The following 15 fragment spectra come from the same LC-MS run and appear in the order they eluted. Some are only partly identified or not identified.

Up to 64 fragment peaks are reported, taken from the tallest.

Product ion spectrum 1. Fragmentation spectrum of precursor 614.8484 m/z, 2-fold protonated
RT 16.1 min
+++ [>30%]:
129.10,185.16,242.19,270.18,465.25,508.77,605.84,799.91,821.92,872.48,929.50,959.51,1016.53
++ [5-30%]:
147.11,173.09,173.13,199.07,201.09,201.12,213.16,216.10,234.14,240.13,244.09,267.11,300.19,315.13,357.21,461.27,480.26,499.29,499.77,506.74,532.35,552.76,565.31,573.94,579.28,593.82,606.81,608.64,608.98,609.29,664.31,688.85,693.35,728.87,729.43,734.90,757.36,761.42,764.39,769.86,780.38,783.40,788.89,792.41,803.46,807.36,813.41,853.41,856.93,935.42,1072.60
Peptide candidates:
1. VLSPADK(cam)TNVK (40%)
2. VLSPAD(cam)KTNVK (35%)
Fragment ions, taking the likeliest candidate: y9++ 508.77, y8++ 465.25, y1-H2O+ 129.10, y8+ 929.50, y9+ 1016.53, p-H2O++ 605.84, a2+ 185.16, b2+ 213.16, y1+ 147.11, b3+ 300.19, y6+ 761.42, y10++ 565.31, y9-H2O++ 499.77, y4+ 461.27

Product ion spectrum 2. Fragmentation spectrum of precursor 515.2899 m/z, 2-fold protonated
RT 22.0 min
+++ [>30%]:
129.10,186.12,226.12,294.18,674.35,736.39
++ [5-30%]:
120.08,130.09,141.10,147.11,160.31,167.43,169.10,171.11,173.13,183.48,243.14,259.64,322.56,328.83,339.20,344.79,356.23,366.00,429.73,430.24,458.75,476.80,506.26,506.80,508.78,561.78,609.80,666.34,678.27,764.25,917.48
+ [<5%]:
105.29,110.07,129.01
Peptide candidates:
1. IGK(cam)PAPDFK (60%)
2. (cam)-IGKPAPDFK (10%)
Fragment ions, taking the likeliest candidate: y6+ 674.35, y2+ 294.18, b7+ 736.39, y1-H2O+ 129.10, y4+ 506.26, y1+ 147.11, b3+ 356.23, b3-NH3+ 339.20, internal-PA 169.10, y8++ 458.75, y7++ 430.24, y1-NH3+ 130.09, imm F 120.08, internal-GK(cam) 243.14, b2+ 171.11, internal-PA-CO 141.10

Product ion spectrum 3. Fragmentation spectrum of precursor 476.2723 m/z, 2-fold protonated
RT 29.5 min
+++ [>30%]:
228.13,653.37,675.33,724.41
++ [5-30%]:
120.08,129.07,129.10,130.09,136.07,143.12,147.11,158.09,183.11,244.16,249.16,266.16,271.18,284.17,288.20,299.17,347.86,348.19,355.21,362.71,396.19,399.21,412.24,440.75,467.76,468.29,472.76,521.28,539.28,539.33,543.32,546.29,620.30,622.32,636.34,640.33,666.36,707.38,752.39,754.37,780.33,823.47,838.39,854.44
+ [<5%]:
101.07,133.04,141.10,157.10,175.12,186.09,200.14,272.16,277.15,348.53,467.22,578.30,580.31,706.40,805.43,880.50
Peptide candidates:
1. AGVANALAHK (99%)
Error: +0.3 ppm
Fragment ions: y7+ 724.41, y6+ 653.37, b3+ 228.13, y9++ 440.75, y1-H2O+ 129.10, y5+ 539.33, y7++ 362.71, y2+ 284.17, y8++ 412.24, y3+ 355.21, y4+ 468.29, y1+ 147.11, b4+ 299.17, y7-NH3+ 707.38, p-NH3++ 467.76, y8+ 823.47, b2+ 129.07, y1-NH3+ 130.09, y2-H2O+ 266.16, b5-NH3+ 396.19, a4+ 271.18, y6-NH3+ 636.34, internal-AN-CO 158.09, y9+ 880.50, b9+ 805.43, a2+ 101.07, b7-NH3+ 580.31, internal-AN 186.09, internal-GV 157.10, a3+ 200.14, b6-NH3+ 467.22

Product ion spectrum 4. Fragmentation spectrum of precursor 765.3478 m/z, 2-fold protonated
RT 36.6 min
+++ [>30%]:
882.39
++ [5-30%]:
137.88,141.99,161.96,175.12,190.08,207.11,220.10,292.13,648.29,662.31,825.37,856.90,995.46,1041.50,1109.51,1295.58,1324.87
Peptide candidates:
1. AYGENIGYSEK(fo)DR (85%)
Error: +1.1 ppm
Fragment ions: y7+ 882.39, y5+ 662.31, y9+ 1109.51, y11+ 1295.58, a2+ 207.11, b3+ 292.13, b6+ 648.29, y6+ 825.37, y1+ 175.12, y8+ 995.46

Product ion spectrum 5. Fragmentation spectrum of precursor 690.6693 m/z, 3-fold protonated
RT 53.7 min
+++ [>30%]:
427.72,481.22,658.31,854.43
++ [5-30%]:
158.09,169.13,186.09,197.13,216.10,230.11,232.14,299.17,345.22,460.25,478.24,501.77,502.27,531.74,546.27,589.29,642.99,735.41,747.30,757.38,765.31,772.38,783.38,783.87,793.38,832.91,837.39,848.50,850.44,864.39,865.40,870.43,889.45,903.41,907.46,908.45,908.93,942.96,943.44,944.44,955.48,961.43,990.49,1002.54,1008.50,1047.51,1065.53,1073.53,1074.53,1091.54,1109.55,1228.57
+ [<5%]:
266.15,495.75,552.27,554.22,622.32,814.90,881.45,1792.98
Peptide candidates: unidentified

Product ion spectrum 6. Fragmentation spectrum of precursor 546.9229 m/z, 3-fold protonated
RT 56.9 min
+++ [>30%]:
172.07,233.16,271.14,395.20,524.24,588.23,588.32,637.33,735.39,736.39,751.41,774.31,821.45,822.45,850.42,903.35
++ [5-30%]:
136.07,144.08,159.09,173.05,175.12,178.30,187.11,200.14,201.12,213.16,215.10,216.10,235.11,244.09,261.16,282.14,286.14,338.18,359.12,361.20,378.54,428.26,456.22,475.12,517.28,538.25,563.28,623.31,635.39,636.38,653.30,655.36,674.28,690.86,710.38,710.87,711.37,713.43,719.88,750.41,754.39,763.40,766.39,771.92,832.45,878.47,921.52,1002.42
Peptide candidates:
1. (cam)-RDDGSWEVIEGYR (35%)
2. RD(cam)DGSWEVIEGYR (10%)
3. RDD(cam)GSWEVIEGYR (10%)
Fragment ions, taking the likeliest candidate: b7+ 903.35, y6+ 736.39, y4+ 524.24, y5+ 637.33, y3+ 395.20, b6+ 774.31, b5+ 588.23, b8+ 1002.42, y1+ 175.12, imm Y 136.07, imm W 159.09, y2+ 338.18

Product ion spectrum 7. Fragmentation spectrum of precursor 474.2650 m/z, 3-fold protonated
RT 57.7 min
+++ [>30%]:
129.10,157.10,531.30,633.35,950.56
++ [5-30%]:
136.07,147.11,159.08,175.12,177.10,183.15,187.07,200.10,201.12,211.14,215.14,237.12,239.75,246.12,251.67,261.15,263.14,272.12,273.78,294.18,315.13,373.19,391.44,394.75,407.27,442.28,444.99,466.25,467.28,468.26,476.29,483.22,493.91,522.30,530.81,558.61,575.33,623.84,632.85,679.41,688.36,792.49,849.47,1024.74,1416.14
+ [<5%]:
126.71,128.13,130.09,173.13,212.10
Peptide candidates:
1. GVDAQGTLSK(cam)IFK (75%)
Fragment ions: a2+ 129.10, y8+ 950.56, y9-NH3++ 531.30, b2+ 157.10, y11++ 13C 633.35, y11++ 632.85, y5+ 679.41, y6+ 792.49, y1+ 147.11, internal-DA 187.07, internal-GT 159.08, y2+ 294.18, y9-H2O++ 530.81, y10++ 575.33, b3+ 272.12, internal-LS 201.12, y11-H2O++ 623.84, internal-AQ 200.10, p-H2O+++ 468.26, y3+ 407.27, internal-TL 215.14, internal-DAQ 315.13, y1-NH3+ 130.09, internal-LS-CO 173.13

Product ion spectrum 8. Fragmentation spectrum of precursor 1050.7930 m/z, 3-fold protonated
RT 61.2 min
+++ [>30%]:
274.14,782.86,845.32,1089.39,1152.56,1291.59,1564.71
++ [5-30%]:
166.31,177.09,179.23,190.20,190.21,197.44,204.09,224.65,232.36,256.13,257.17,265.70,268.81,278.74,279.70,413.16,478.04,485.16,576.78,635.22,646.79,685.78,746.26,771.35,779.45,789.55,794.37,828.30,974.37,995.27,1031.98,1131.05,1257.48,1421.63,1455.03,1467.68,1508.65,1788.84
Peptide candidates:
1. (cam)-DGGSEDQVEDPALSEPGEEPQRPSPSEPGT (15%)
2. D(cam)GGSEDQVEDPALSEPGEEPQRPSPSEPGT (10%)
3. DGGSE(cam)DQVEDPALSEPGEEPQRPSPSEPGT (5%)
Fragment ions, taking the likeliest candidate: y3+ 274.14, y15+ 1564.71, b8+ 845.32, y11+ 1152.56, y15++ 782.86, b10+ 1089.39, b12+ 1257.48, y3-H2O+ 256.13, b9+ 974.37, b7+ 746.26, internal-EDPA 413.16, y14+ 1467.68, b5-H2O+ 485.16, b8-NH3+ 828.30, y8+ 771.35, y11++ 576.78, y2+ 177.09

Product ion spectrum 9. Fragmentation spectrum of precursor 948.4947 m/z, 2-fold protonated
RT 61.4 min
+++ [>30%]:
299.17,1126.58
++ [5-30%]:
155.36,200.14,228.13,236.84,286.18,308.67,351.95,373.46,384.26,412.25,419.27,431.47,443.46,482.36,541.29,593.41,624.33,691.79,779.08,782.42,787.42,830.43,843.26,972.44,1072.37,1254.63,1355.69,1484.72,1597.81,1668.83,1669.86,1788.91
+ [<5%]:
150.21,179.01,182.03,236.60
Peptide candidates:
1. (cam)-AVAIETQPAQGELDAVAR (35%)
Fragment ions: y11+ 1126.58, b3+ 299.17, b2+ 228.13, y14+ 1484.72, y16+ 1668.83, a2+ 200.14, y12+ 1254.63, y13+ 1355.69, b6-H2O+ 624.33, b4+ 412.25, b5+ 541.29, y15+ 1597.81, a4+ 384.26, y8+ 830.43

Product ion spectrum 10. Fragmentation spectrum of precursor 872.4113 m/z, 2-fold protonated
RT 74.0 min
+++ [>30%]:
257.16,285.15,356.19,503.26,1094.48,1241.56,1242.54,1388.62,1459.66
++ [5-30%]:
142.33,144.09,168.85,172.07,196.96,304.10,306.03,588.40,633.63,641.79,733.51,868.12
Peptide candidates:
1. (cam)-NIAFFSTNC(cam)VEGTAR (40%)
Fragment ions: a2+ 257.16, y13+ 1459.66, b2+ 285.15, b3+ 356.19, y10+ 1094.48, y11+ 1241.56, y12+ 1388.62, b4+ 503.26, b1+ 172.07

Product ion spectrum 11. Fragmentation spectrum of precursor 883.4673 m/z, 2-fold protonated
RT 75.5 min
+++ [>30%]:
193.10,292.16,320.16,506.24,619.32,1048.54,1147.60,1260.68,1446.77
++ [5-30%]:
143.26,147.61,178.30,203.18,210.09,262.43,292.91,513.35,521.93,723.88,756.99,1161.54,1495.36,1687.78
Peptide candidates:
1. (cam)-YVWLVYEQDRPLK (35%)
Fragment ions: a2+ 292.16, y8+ 1048.54, y11+ 1446.77, y9+ 1147.60, b2+ 320.16, y10+ 1260.68, b3+ 506.24, a1+ 193.10, b4+ 619.32, y11++ 723.88, y4+ 513.35

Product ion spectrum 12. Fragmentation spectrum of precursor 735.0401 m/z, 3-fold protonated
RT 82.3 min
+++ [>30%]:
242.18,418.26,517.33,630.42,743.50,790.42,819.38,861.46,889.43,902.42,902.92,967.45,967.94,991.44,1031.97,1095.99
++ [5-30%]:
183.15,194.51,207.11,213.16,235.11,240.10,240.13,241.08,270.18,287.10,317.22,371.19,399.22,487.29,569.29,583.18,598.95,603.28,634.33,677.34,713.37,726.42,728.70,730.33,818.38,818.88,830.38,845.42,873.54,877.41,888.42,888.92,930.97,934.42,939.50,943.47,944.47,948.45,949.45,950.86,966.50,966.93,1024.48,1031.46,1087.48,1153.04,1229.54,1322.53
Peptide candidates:
1. (cam)-VIESTQDLGNDLAGVM(ox)ALQR (35%)
Fragment ions: y8+ 861.46, y7+ 790.42, a2+ 242.18, b7+ 830.38, y5+ 634.33, b5-H2O+ 569.29, b2+ 270.18, b8+ 13C 944.47, b8+ 943.47, y7-CH4SO+ 726.42, b3+ 399.22, y4+ 487.29

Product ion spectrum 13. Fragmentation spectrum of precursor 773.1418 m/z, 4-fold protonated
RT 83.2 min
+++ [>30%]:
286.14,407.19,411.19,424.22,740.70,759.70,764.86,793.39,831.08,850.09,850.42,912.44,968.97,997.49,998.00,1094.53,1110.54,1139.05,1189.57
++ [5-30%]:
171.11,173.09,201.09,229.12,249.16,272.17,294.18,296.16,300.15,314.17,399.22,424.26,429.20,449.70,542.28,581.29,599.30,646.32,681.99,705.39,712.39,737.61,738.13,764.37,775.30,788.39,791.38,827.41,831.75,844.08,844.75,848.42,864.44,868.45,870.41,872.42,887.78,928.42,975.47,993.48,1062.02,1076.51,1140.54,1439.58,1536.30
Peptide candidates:
1. EALDLGITGPEGIEISRPEELEAEATH(cam)R (40%)
2. EALDLGITGPEGIEISRPEELEAE(cam)ATHR (10%)
3. EALDLGITGPEGIEISRPEELE(cam)AEATHR (10%)
Fragment ions, taking the likeliest candidate: y21+++ 793.39, y23+++ 13C 850.42, y20+++ 759.70, y17++ 13C 998.00, y23+++ 850.09, y20++ 1139.05, y19+++ 740.70, y15++ 912.44, y21++ 1189.57, internal-DLG 286.14, y19++ 1110.54, y17++ 997.49, b4-H2O+ 411.19, y22+++ 831.08, y16+++ 646.32, b4+ 429.20, b2+ 201.09, y24+++ 887.78, b6+ 599.30, internal-LDLG 399.22, y18++ 1062.02, y13++ 791.38, b7+ 712.39, internal-LG 171.11, internal-LD 229.12, b6-H2O+ 581.29, a2+ 173.09, internal-ALD 300.15, b3+ 314.17, b3-H2O+ 296.16, b5+ 542.28

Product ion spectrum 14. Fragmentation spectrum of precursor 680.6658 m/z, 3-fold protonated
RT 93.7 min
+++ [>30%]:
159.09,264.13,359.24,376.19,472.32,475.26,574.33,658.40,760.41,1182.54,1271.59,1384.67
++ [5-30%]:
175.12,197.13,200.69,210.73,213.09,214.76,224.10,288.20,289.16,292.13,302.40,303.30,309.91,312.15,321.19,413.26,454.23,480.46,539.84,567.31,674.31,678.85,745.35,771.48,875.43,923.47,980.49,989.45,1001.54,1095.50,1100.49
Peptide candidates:
1. (cam)-AYPDVAALSDGYWVVSNR (55%)
Fragment ions: a2+ 264.13, y4+ 475.26, y6+ 760.41, imm W 159.09, y5+ 574.33, y10+ 1182.54, y3+ 376.19, y8+ 980.49, b6+ 674.31, b2+ 292.13, b7+ 745.35, y1+ 175.12, y9+ 1095.50, internal-PDVAA 454.23, internal-PDV 312.15, y2+ 289.16, y7+ 923.47, internal-PDVAAL 567.31, internal-PD 213.09

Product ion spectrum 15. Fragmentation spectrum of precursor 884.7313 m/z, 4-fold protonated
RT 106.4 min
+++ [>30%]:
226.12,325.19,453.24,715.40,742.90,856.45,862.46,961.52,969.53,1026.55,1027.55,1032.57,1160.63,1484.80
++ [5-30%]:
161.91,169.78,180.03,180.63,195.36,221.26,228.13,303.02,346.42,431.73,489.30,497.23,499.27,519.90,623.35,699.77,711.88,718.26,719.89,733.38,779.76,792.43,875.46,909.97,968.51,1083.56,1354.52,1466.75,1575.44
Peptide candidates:
1. (cam)-IKQDSNLIGPEGGVLSSTVVPQVQAVFPEGALTK (20%)
2. IK(cam)QDSNLIGPEGGVLSSTVVPQVQAVFPEGALTK (5%)
Fragment ions, taking the likeliest candidate: b8+ 969.53, y14++ 742.90, y7+ 715.40, y8+ 862.46, y14+ 1484.80, y10+ 1032.57, y11+ 1160.63, y20-NH3++ 1027.55, internal-VPQ 325.19, y9+ 961.52, b7+ 856.45, internal-PQ 226.12, b9+ 1026.55, internal-PQVQ 453.24, b14++ 733.38, internal-PQVQAV 623.35, b19-NH3++ 968.51, y8++ 431.73, y5+ 489.30, y15++ 792.43, internal-NL 228.13

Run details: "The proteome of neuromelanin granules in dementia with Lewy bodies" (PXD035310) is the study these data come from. The sample is from Homo sapiens. The proteins were cleaved with trypsin. Precursors were fragmented using HCD; instrument: Orbitrap Fusion Lumos.